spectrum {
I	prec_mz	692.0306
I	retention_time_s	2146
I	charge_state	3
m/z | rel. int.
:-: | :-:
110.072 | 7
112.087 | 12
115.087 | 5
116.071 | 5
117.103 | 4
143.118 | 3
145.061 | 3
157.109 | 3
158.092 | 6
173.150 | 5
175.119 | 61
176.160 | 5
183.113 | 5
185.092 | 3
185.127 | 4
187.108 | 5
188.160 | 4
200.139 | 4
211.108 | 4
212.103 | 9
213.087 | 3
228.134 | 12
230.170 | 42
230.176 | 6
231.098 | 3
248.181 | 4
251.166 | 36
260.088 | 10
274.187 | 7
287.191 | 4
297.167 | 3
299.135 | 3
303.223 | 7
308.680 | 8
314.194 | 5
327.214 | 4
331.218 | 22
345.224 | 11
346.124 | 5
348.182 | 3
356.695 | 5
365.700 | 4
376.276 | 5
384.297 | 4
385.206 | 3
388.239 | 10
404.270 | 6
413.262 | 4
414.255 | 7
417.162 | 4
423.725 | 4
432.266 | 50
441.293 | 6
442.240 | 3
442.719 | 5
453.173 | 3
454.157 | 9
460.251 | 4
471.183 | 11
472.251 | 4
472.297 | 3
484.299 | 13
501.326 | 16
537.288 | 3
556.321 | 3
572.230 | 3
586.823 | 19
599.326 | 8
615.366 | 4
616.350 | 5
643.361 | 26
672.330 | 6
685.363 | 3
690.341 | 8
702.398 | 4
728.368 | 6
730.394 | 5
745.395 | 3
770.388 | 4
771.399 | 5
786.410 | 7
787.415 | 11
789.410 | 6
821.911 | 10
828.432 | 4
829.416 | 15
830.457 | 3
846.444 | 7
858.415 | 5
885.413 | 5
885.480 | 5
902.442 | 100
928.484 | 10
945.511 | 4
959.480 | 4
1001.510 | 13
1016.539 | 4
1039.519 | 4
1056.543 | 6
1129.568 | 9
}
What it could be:
- [TMT6plex]-TTPNSGDVQVTEDAVRR | almost certain
Modifications: a TMT 6/10/11-plex tag on the N-terminus
Molecular formula: C82[13C]4H145N26[15N]O32
Calculated monoisotopic mass: 2073.0653 Da
Order taken from the database: P3-N4, A14-R16
Fragment assignments:
112.09 → imm R-17
145.06 → internal SG
157.11 → y1-18
158.09 → y1-17
175.12 → y1
200.14 → internal VQ-28
212.10 → internal PN
213.09 → internal TE-18
228.13 → internal VQ
230.17 → intact tag
231.10 → internal TE
251.17 → y4^2
260.09 → internal SGD
299.14 → internal PNS
303.22 → a1
308.68 → y5^2
314.19 → y2-17
327.21 → internal AVR
331.22 → b1
346.12 → internal TED
404.27 → a2
413.26 → y3-17
414.26 → b2-18
417.16 → internal TEDA
423.73 → y7^2
432.27 → b2
442.24 → internal DAVR
471.18 → internal PNSGD
484.30 → y4-17
501.33 → y4
537.29 → y9^2
586.82 → y10^2
599.33 → y5-17
615.37 → a4
616.35 → y5
643.36 → b4
702.40 → a5
728.37 → y6-17
730.39 → b5
745.40 → y6
770.39 → b6-17
787.42 → b6
821.91 → y15^2
828.43 → y7-18
829.42 → y7-17
846.44 → y7
885.41 → b7-17
902.44 → b7
928.48 → y8-17
945.51 → y8
1001.51 → b8
1056.54 → y9-17
1129.57 → b9

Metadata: The specimen is from Homo sapiens. Sample conditions: run type: fraction series; material: cells; fraction: 1. The peptides result from digestion with trypsin. Peptides were fragmented with HCD and the spectra were recorded on Q Exactive HF.